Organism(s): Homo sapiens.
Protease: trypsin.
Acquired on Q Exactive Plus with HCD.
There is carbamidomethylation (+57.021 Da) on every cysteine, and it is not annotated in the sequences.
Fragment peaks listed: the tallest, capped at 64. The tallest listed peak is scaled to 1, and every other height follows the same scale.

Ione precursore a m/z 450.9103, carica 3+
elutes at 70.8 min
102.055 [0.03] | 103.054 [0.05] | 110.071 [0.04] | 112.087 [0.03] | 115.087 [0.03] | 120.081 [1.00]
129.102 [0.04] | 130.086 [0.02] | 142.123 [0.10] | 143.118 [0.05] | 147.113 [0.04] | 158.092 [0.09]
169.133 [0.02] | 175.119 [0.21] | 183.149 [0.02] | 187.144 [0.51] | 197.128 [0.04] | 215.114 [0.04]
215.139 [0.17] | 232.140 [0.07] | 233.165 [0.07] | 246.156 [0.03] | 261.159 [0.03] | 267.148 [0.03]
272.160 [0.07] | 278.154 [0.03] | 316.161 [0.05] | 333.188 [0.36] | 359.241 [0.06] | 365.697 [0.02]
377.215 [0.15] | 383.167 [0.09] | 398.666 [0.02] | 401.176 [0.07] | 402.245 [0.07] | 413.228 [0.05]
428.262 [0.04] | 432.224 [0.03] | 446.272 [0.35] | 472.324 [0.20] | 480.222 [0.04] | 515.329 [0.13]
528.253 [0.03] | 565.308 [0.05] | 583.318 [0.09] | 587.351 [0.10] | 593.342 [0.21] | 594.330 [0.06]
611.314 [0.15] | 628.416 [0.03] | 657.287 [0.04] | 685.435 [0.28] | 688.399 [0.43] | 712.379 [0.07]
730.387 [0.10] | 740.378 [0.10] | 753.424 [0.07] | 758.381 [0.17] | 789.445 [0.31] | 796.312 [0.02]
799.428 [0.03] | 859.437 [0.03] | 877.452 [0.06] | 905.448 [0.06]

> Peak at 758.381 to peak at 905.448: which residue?
The gap equals 147.067 and corresponds to phenylalanine (F), which has a residue mass of 147.068.

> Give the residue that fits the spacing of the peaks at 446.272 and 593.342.
The match is phenylalanine (F): gap 147.070, residue mass 147.068.

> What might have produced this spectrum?
1) EDRPLFFLTGR [99%]

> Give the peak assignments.
175.119,y1
232.140,y2
333.188,y3
446.272,y4
593.342,y5
401.176,b3
611.314,b5
758.381,b6
905.448,b7
158.092,y1-NH3
215.114,y2-NH3
316.161,y3-NH3
428.262,y4-H2O
383.167,b3-H2O
480.222,b4-H2O
740.378,b6-H2O
102.055,a1
583.318,a5
730.387,a6
877.452,a7
187.144,internal LT-CO
197.128,internal LT-H2O
215.139,internal LT
233.165,internal LF-CO
261.159,internal LF
272.160,internal LTG
112.087,imm. R-NH3
120.081,imm. F

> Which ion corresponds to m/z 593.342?
The signal at m/z 593.342 corresponds to y5, namely the last 5 residues (FLTGR), charge 1+.